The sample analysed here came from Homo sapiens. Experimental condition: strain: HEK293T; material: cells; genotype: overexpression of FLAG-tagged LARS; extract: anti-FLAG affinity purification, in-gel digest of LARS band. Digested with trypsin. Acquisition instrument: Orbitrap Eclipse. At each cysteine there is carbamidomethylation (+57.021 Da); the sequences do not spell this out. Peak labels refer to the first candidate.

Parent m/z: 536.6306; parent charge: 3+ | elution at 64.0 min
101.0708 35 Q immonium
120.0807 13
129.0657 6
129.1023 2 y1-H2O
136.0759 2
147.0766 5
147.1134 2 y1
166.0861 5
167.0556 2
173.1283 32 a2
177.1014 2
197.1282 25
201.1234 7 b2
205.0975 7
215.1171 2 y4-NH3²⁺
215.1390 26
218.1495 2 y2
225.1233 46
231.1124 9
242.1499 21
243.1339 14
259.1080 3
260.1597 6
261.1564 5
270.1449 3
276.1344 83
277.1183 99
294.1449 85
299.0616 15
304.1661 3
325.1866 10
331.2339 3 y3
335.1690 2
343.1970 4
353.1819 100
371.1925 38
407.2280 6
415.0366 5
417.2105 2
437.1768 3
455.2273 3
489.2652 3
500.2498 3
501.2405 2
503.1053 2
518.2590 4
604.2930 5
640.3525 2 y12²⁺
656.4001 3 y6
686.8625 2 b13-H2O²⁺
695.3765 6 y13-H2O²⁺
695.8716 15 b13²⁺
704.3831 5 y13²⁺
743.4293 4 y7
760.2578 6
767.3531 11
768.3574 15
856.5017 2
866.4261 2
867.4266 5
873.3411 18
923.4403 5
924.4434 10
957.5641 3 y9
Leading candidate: SIQGQHTISPLDLAK
P(correct): 90%
PTMs: none
Formula: C70H118N20O23
Calculated mass: 1606.8679 Da
Precursor mass error: +1.3 ppm
Share of listed intensity explained: 14%
Backbone bonds with an ion: 8 of 14
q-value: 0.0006
Observed mass: 1606.870 Da
Order not shown by the fragments: S1-I2, G4-H6, T7-I8, P10-D12